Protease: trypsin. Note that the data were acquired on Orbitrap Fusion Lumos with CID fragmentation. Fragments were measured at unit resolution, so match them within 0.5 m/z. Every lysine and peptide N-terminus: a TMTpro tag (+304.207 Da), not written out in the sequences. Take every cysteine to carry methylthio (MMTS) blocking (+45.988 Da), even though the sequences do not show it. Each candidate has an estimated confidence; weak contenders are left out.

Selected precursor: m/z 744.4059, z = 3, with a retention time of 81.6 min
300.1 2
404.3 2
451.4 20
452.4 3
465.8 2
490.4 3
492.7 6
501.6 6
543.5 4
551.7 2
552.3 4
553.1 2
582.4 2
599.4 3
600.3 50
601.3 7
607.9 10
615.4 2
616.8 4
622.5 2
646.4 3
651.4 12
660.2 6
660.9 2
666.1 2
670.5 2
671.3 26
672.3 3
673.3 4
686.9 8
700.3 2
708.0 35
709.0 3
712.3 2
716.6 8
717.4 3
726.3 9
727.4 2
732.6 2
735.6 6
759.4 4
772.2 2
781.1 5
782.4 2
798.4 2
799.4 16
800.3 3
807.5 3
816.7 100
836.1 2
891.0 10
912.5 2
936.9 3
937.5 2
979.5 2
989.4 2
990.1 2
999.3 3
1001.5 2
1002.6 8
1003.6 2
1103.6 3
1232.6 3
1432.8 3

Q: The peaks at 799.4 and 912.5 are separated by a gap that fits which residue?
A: The gap comes to 113.1. The residue that fits is leucine or isoleucine (L/I), residue mass 113.1.

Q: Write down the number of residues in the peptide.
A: Residue count: 15.

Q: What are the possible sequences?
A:
  VNQIGSVTESLQACK, 95%
  VNQIGSVTESIQACK, 5%
These differ only by I and L, which have the same mass.

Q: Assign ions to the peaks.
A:
- 816.7: b13++
- 600.3: y2
- 708.0: b11-H2O++
- 671.3: y3
- 451.4: y1
- 799.4: y4
- 651.4: b10-H2O++
- 891.0: b14++
- 607.9: b9-H2O++
- 716.6: b11++
- 1002.6: b7
- 601.3: y2 iso1
- 781.1: b12++
- 552.3: b8++
- 759.4: b4
- 616.8: b9++
- 807.5: b13-H2O++
- 1232.6: b9
- 672.3: y3 iso1
- 452.4: y1 iso1
- 800.3: y4 iso1
- 490.4: a2
- 646.4: b3
- 1103.6: b8
- 1432.8: b11
- 1003.6: b7 iso1
- 912.5: y5

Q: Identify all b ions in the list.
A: b3, b4, b7, b8, b9, b11, b12, b13 and b14.

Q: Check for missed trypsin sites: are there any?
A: No site was missed.

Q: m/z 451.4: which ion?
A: m/z 451.4: y1, the last residue (K), charge 1+.